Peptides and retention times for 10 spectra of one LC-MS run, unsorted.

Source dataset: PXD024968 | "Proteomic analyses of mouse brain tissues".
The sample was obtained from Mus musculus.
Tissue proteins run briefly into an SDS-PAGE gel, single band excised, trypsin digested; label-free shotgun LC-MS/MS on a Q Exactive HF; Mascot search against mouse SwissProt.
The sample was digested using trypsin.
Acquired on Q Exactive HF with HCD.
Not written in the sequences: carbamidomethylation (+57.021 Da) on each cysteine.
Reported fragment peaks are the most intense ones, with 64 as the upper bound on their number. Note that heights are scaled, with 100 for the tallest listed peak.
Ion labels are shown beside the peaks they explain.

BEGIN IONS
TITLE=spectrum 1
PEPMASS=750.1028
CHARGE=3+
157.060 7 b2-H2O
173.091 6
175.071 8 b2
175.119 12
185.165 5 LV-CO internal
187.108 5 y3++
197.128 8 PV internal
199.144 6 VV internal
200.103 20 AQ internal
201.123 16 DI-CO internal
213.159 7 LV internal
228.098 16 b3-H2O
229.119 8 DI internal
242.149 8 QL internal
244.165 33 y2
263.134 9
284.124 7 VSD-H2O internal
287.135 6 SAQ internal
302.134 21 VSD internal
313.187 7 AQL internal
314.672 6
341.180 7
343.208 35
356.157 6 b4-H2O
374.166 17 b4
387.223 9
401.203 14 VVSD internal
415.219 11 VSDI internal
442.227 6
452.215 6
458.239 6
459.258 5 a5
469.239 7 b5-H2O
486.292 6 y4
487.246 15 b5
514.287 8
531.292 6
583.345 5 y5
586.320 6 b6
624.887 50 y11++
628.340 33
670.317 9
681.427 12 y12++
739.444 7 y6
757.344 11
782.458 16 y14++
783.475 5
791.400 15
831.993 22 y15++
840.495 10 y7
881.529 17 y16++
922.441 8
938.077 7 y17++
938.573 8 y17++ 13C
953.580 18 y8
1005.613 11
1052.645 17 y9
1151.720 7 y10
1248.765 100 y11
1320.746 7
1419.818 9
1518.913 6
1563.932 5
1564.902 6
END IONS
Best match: SSAQLVVSDIPVVLTRPLEPK
Estimated confidence: confident
RT (min): 76.3

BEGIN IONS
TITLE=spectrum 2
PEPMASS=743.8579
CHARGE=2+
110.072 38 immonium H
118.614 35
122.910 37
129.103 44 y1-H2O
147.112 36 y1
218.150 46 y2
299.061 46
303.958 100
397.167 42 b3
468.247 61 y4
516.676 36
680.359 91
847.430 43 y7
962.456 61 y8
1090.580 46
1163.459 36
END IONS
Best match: VCHKDHEISYAK
Estimated confidence: confident
RT (min): 9.7

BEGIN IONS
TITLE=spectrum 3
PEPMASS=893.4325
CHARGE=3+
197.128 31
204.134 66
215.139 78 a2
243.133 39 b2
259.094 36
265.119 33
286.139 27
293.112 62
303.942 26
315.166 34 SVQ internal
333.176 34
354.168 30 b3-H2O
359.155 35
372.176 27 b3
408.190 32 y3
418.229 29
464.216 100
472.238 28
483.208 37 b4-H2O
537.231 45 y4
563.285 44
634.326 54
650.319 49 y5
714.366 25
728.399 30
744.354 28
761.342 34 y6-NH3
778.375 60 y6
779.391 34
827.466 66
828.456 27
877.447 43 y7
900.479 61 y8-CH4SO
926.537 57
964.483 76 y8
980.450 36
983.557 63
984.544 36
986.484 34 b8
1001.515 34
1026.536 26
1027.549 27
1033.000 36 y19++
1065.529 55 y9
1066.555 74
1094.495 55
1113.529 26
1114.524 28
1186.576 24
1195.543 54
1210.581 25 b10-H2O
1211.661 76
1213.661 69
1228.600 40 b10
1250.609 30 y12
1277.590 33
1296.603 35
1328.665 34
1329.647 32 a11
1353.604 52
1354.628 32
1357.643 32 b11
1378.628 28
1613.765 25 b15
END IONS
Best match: ELEEISERLEEAGGATSVQIEM(+15.99)NK
Estimated confidence: confident
RT (min): 65.2

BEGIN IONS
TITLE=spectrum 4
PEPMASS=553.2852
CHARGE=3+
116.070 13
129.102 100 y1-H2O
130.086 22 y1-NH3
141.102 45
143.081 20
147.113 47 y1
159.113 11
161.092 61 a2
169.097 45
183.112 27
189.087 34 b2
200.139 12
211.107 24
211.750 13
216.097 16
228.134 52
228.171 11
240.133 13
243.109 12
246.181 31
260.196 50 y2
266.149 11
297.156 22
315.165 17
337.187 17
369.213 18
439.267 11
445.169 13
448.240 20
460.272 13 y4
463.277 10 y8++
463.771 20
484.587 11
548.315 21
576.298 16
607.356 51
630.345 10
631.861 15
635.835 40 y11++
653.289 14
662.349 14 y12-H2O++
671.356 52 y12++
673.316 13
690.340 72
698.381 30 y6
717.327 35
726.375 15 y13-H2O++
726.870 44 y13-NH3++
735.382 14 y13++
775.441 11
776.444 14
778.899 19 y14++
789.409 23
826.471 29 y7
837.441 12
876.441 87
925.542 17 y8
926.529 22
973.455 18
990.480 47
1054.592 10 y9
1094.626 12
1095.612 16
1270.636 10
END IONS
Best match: TSQASEEVKTHAEIK
Estimated confidence: confident
RT (min): 17.0

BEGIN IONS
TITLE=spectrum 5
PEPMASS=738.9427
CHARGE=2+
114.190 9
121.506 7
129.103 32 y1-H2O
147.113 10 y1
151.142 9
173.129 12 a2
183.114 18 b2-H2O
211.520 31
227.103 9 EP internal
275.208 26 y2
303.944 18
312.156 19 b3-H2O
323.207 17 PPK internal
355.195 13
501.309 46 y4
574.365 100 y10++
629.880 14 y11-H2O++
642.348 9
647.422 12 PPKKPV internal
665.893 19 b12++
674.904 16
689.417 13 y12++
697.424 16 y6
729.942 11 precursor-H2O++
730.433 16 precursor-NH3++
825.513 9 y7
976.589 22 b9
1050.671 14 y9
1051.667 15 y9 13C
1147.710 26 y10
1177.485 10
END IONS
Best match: VTEPPKKPVPEKK
Estimated confidence: confident
RT (min): 8.9

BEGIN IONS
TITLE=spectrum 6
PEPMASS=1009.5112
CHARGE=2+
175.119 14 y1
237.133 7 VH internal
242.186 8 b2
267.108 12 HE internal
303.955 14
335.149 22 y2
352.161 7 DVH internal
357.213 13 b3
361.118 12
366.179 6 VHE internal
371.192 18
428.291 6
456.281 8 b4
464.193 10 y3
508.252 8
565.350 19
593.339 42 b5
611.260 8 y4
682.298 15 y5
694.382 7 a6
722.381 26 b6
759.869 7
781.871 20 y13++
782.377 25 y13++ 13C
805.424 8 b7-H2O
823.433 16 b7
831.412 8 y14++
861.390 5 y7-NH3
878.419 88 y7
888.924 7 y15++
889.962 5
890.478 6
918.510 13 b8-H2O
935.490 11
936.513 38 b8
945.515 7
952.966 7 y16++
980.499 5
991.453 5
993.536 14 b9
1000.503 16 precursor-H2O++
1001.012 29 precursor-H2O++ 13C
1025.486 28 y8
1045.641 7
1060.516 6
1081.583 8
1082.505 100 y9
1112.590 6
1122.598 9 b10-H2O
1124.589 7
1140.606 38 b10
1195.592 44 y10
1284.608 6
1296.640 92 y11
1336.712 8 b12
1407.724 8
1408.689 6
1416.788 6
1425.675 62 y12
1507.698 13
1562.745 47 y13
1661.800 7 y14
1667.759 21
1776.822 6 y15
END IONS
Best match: LKDVHETLGFPVAFECR
Estimated confidence: confident
RT (min): 57.0

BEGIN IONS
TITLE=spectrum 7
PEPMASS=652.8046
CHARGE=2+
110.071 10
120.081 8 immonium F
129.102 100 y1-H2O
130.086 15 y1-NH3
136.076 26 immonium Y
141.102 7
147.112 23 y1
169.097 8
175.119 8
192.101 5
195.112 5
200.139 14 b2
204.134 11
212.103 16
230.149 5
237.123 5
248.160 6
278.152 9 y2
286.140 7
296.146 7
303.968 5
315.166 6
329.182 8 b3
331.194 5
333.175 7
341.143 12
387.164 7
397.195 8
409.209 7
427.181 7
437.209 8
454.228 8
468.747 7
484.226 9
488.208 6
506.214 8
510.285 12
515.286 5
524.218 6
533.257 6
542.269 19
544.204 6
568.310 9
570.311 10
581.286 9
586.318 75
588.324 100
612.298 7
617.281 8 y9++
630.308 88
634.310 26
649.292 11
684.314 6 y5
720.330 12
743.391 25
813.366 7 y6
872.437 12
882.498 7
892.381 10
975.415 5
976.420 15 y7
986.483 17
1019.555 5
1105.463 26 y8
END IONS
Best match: AKEYECFVMK
Estimated confidence: confident
Probable co-eluting peptide: YGPNELPAEEGK/2 at m/z 652.31, with y2 204.134, y3 333.175, y5 533.257, y6 630.308, y7 743.391, y8 872.437
RT (min): 34.2

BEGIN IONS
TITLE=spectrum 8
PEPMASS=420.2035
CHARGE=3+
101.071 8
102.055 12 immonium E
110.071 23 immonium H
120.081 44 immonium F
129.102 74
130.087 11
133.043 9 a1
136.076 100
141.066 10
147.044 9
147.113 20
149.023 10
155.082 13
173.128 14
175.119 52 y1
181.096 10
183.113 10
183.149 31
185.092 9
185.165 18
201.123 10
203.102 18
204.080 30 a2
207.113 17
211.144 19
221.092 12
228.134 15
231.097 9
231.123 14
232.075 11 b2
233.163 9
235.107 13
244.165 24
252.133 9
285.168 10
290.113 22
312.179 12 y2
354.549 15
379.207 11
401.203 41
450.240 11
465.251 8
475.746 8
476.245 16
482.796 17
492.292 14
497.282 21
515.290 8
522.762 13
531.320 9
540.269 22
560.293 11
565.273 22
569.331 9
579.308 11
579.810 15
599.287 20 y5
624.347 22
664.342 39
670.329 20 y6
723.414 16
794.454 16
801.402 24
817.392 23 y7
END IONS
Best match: CAPLFAGTEHR
Estimated confidence: confident
Probable co-eluting peptide: VLDKHGDIFGR/3 at m/z 419.56, with y3 379.207, y4 492.292, y6 664.342, y7 801.402
RT (min): 28.3

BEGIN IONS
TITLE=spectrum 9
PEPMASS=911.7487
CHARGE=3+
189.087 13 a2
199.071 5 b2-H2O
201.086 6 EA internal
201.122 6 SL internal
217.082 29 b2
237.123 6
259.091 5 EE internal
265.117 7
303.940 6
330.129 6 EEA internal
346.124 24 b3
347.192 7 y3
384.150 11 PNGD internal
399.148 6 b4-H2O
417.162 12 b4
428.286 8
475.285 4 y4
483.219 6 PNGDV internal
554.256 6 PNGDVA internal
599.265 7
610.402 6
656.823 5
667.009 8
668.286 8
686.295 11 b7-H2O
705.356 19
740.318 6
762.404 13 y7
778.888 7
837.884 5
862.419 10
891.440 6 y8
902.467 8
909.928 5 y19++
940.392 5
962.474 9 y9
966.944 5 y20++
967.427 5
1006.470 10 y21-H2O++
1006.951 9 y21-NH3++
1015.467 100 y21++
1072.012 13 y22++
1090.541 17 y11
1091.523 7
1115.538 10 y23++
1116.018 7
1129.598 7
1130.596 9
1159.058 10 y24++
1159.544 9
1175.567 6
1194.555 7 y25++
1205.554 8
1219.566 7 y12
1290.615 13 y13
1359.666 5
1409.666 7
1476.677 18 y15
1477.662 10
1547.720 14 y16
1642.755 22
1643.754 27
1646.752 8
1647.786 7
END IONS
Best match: SEEASSLPNGDVAGEAEGAAEGTEKAEK
Estimated confidence: confident
RT (min): 43.8

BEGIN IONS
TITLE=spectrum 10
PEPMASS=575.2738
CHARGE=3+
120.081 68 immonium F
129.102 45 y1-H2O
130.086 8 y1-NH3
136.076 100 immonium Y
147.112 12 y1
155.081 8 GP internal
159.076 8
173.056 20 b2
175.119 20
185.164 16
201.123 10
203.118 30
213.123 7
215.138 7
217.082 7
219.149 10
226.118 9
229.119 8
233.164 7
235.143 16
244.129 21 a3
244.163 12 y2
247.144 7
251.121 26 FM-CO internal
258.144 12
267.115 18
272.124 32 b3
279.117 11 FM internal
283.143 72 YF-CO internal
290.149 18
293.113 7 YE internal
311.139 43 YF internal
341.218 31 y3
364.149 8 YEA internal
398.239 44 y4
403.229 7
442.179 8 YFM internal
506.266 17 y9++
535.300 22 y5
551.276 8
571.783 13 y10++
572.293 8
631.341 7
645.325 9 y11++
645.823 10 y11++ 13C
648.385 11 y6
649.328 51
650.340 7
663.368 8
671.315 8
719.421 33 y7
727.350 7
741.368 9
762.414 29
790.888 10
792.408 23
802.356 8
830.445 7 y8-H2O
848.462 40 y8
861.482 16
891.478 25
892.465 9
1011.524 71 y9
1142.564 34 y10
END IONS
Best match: DGVYFMYEALHGPPK
Estimated confidence: confident
RT (min): 70.5